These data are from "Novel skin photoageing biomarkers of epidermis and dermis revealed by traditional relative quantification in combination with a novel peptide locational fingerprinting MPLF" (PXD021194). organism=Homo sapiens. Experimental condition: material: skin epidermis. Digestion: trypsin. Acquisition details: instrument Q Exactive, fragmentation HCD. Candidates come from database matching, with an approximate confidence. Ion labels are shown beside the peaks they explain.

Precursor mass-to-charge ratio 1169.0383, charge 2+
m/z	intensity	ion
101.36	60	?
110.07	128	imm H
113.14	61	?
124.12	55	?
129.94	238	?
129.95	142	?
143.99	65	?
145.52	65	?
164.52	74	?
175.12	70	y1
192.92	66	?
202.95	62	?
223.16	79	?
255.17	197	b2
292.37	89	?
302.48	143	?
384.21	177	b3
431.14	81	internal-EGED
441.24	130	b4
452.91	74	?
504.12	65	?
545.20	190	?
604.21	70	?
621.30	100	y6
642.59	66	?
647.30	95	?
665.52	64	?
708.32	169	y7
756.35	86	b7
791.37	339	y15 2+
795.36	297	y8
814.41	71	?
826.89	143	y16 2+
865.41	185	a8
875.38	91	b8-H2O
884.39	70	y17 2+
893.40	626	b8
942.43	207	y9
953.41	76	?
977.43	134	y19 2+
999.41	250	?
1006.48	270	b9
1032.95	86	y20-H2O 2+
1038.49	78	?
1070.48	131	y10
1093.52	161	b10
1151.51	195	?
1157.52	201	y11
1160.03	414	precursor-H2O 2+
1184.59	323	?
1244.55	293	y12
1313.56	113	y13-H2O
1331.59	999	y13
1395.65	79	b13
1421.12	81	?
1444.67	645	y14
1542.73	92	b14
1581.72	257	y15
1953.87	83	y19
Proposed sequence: [Formyl]-LLEGEDAHLSSSQFSSGSQSSR [good, 90%]
Formula: C95H149N29O40
Monoisotopic mass: 2336.0517 Da
Error: +4.4 ppm
Explained intensity: 71%
From protein: Keratin, type I cytoskeletal 14 (KRT14, P02533)
Protein positions: 418-439
Observed mass: 2336.062 Da